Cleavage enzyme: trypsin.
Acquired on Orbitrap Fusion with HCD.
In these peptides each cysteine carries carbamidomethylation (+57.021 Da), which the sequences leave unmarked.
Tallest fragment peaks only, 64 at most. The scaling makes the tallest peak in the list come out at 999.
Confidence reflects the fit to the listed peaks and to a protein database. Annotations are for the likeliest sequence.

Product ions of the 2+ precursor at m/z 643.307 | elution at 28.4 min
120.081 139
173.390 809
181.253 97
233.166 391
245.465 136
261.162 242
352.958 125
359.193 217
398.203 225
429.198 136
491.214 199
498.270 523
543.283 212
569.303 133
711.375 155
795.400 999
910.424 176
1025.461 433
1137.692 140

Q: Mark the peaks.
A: y4 (498.270) | y5 +A (569.303) | y7 +PE (795.400) | y7^2+ (398.203) | y8 +D (910.424) | y9 +D (1025.461) | b2 +FL (261.162) | b4 +DD (491.214) | a2 (233.166) | F immonium (120.081)

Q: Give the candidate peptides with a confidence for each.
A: FLDDPEAPPER
Certainty: secure, 99%